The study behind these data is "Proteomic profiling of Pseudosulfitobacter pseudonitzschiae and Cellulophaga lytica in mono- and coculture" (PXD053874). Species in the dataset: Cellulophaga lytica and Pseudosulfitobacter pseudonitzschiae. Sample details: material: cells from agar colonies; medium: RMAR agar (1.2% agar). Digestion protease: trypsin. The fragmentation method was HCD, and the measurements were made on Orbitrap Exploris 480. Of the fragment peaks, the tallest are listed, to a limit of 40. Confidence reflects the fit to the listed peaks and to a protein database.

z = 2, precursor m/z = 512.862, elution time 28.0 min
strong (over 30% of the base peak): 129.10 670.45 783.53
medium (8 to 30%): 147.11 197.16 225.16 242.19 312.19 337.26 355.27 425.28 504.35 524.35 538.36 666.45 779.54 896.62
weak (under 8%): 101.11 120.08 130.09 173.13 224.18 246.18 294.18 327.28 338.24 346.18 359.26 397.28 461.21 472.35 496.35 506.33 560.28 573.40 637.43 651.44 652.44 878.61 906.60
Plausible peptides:
* KLIPTLLVK | confident
Mods: none; Chemical formula: C50H93N11O11; Monoisotopic mass: 1023.7056 Da; Matched intensity: 86%; Bonds covered: 8 of 8; Protein: DNA-directed RNA polymerase subunit beta' (rpoC, F0RA29); Species: Cellulophaga lytica
Matched peaks: y6 = 670.45; y1-H2O = 129.10; y7 = 783.53; y8 = 896.62; b3 = 355.27; internal LIPT = 425.28; internal PTLLV = 524.35; b3-H2O = 337.26; y1 = 147.11; b7 = 779.54; precursor-NH3++ = 504.35; internal IPT = 312.19; b2-NH3 = 225.16; b2 = 242.19; b6 = 666.45; y2 = 246.18; a3 = 327.28; a1 = 101.11; y3 = 359.26; y1-NH3 = 130.09; b3-NH3 = 338.24; b8 = 878.61; b2-H2O = 224.18; internal IPT-H2O = 294.18; y6-H2O = 652.44; y5 = 573.40; y4 = 472.35